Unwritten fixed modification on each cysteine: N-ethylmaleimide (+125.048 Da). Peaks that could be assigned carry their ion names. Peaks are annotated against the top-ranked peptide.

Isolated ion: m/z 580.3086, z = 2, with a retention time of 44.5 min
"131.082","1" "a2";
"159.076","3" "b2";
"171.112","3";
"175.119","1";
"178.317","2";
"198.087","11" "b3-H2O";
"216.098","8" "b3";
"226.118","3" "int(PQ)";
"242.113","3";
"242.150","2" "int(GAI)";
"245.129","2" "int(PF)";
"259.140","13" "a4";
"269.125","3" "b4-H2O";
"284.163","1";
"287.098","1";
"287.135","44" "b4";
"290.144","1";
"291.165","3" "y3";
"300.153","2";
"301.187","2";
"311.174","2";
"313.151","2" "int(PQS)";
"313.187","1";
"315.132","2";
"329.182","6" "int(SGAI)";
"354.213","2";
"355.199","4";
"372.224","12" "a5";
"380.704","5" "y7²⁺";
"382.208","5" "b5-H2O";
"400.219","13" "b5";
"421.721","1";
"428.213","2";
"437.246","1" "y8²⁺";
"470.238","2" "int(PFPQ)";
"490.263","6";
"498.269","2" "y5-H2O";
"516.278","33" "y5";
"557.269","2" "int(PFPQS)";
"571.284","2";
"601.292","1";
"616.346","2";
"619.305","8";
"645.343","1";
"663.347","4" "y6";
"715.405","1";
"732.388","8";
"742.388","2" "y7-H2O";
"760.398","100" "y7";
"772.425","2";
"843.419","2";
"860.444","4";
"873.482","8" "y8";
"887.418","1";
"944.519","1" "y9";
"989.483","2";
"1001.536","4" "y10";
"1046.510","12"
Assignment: ASGAIPFPQSGK 0.99
Mods: none
Calculated mass: 1158.6033 Da
Precursor mass error: -0.6 ppm
Explained intensity: 78%
Observed mass: 1158.603 Da
Probably mixed in: IGEQLESIDR (2+, m/z 580.30): b2 = 171.11; y1 = 175.12; y2 = 290.14; b3 = 300.15; b4 = 428.21; y4 = 490.26; y5 = 619.31; y6 = 732.39; y7 = 860.44; y8 = 989.48; y9 = 1046.51

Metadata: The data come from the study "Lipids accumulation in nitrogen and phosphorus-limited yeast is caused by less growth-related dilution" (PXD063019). The study covers Yarrowia lipolytica and Rhodotorula toruloides. Sample conditions: strain: IFO0880; material: cells; method: label-free data-dependent acquisition, Orbitrap Fusion Lumos. The peptides come from proteins digested with trypsin. Fragmentation technique: HCD.